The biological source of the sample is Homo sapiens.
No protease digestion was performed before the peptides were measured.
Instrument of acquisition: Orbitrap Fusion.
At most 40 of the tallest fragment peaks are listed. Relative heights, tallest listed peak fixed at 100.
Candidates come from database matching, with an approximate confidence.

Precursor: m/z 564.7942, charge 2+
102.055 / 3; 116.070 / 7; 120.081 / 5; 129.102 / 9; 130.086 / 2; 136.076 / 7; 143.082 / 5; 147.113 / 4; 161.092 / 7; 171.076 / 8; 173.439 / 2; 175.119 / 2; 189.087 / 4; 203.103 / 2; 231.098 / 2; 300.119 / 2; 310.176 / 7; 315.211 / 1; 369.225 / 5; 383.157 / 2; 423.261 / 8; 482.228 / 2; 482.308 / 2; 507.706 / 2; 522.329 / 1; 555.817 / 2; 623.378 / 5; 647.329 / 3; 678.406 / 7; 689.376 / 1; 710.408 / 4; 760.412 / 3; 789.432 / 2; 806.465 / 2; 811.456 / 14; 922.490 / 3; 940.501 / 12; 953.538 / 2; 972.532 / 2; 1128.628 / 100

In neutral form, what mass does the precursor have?
1127.574 Da [(m/z − 1.00728) × 2].

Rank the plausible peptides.
STETSTVLYK (very strong)

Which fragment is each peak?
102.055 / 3 immonium E; 116.070 / 7 ?; 120.081 / 5 ?; 129.102 / 9 y1-H2O+; 130.086 / 2 y1-NH3+; 136.076 / 7 immonium Y; 143.082 / 5 ?; 147.113 / 4 y1+; 161.092 / 7 a2+; 171.076 / 8 b2-H2O+; 173.439 / 2 ?; 175.119 / 2 ?; 189.087 / 4 b2+; 203.103 / 2 ?; 231.098 / 2 ?; 300.119 / 2 b3-H2O+; 310.176 / 7 y2+; 315.211 / 1 ?; 369.225 / 5 ?; 383.157 / 2 ?; 423.261 / 8 y3+; 482.228 / 2 ?; 482.308 / 2 ?; 507.706 / 2 ?; 522.329 / 1 y4+; 555.817 / 2 ?; 623.378 / 5 y5+; 647.329 / 3 ?; 678.406 / 7 ?; 689.376 / 1 ?; 710.408 / 4 y6+; 760.412 / 3 ?; 789.432 / 2 ?; 806.465 / 2 ?; 811.456 / 14 y7+; 922.490 / 3 y8-H2O+; 940.501 / 12 y8+; 953.538 / 2 ?; 972.532 / 2 ?; 1128.628 / 100 ?

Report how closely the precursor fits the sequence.
The theoretical m/z is 564.7928, which gives an error of +2.5 ppm.

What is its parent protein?
Mucin-16 (MUC16, Q8WXI7), residues 9597 to 9606.